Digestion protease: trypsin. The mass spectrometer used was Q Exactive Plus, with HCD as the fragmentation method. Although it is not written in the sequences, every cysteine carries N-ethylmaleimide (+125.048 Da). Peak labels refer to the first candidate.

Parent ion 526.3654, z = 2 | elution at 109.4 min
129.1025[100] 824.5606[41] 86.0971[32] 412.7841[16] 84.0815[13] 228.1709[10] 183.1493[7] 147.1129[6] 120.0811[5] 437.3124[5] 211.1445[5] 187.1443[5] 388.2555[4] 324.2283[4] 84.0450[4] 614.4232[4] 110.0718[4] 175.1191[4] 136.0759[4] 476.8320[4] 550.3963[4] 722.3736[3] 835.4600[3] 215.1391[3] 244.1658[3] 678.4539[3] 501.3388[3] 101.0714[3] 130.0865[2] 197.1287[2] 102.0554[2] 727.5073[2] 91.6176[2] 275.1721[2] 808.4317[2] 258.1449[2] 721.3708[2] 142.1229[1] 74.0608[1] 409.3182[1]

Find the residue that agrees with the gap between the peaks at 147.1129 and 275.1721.
Gap: 128.0592 | Match: glutamine (Q) | Residue mass: 128.0586

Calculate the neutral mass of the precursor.
M = (m/z − 1.00728) × 2 = 1050.716 Da.

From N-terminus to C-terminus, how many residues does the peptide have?
Peptide length = 9 residues.

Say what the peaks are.
147.1129 = y(1), 275.1721 = y(2), 388.2555 = y(3), 501.3388 = y(4), 614.4232 = y(5), 727.5073 = y(6), 824.5606 = y(7), 412.7841 = y(7)(2+), 476.8320 = y(8)(2+), 228.1709 = b(2), 129.1025 = y(1)-18, 130.0865 = y(1)-17, 258.1449 = y(2)-17, 211.1445 = b(2)-17, 324.2283 = b(6)-17(2+), 437.3124 = int. PLLI, 550.3963 = int. PLLIL, 678.4539 = int. PLLILQ, 84.0450 = immonium Q-17, 84.0815 = immonium K-17, 86.0971 = immonium L/I, 101.0714 = immonium Q

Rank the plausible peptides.
* VKPLLILQK (confident)

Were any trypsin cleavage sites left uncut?
None present.

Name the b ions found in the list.
b2.

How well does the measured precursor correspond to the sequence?
The expected m/z is 526.3655, making the error -0.2 ppm.

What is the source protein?
Endoribonuclease Dcr-2 (Dcr-2, A1ZAW0), residues 1171 to 1179; it is shared, with other genes numbering 1.